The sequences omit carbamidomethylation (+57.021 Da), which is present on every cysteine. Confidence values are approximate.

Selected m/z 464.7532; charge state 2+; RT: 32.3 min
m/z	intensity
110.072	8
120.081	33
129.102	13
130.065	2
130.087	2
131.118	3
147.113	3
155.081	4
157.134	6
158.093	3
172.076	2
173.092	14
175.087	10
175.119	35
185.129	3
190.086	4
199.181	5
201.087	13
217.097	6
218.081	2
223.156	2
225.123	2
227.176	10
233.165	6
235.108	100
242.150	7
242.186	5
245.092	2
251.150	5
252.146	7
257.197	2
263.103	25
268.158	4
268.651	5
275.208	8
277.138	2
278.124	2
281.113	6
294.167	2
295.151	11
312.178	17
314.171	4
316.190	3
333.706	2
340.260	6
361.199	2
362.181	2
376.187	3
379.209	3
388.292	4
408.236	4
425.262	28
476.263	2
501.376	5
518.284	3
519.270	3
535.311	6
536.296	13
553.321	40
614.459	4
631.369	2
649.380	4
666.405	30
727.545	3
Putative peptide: DFLQLHR
ID confidence: 99%
Not ruled out: none in contention
Mods: none
Theoretical neutral mass: 927.4926 Da
Explained peaks: 175.119: y1, 312.178: y2, 425.262: y3, 553.321: y4, 666.405: y5, 333.706: y5 2+, 263.103: b2, 376.187: b3, 158.093: y1-NH3, 294.167: y2-H2O, 295.151: y2-NH3, 408.236: y3-NH3, 535.311: y4-H2O, 536.296: y4-NH3, 268.651: y4-NH3 2+, 649.380: y5-NH3, 245.092: b2-H2O, 235.108: a2, 223.156: int LH-CO, 242.150: int LQ, 251.150: int LH, 379.209: int QLH, 110.072: Imm-H, 120.081: Imm-F

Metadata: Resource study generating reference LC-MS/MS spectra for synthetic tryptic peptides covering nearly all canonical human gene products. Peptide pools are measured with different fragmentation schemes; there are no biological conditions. Conditions of this sample: run type: standard. Fragmented using HCD. No biological sample was used; the peptides were synthesised.